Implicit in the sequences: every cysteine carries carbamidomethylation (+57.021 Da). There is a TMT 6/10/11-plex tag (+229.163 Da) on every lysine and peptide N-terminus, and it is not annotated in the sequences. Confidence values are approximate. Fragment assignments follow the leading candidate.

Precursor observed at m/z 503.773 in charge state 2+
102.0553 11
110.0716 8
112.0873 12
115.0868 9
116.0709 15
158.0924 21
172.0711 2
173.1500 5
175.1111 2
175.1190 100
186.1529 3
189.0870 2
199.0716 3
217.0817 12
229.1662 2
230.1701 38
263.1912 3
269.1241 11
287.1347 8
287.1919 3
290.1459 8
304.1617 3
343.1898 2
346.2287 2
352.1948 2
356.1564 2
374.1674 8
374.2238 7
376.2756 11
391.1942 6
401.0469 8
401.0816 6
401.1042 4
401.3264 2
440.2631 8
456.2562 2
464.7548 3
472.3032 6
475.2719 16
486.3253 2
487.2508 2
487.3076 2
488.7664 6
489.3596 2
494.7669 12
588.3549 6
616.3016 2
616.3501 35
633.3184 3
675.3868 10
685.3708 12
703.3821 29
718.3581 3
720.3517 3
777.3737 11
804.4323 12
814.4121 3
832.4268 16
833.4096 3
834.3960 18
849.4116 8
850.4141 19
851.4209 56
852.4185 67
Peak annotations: 175.1190 [y1 +R]; 304.1617 [y2 +E]; 391.1942 [y3 +S]; 633.3184 [y5 +EL]; 720.3517 [y6 +S]; 287.1919 [b1 +G]; 374.2238 [b2 +S]; 616.3501 [b4 +EL]; 703.3821 [b5 +S]; 832.4268 [b6 +E]; 158.0924 [y1-NH3]; 287.1347 [y2-NH3]; 374.1674 [y3-NH3]; 487.2508 [y4-NH3]; 685.3708 [b5-H2O]; 814.4121 [b6-H2O]; 346.2287 [a2]; 475.2719 [a3]; 588.3549 [a4]; 675.3868 [a5]; 804.4323 [a6]; 494.7669 [p-H2O^2]; 189.0870 [SE-CO internal]; 199.0716 [SE-H2O internal]; 217.0817 [SE internal]; 102.0553 [Imm-E]; 112.0873 [Imm-R-NH3]; 230.1701 [tag ion]
Best candidate: GSELSER - 90%
PTMs: only the fixed ones | Molecular formula: C38[13C]4H72N11[15N]O16 | Explained intensity: 55% | Cleavages seen: 5 of 6 | Stretches of unproven order: E3-L4

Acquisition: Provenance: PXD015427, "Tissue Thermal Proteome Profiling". Biological source: Rattus norvegicus. Proteins were proteolysed with trypsin. The fragmentation method was HCD, and the measurements were made on Q Exactive.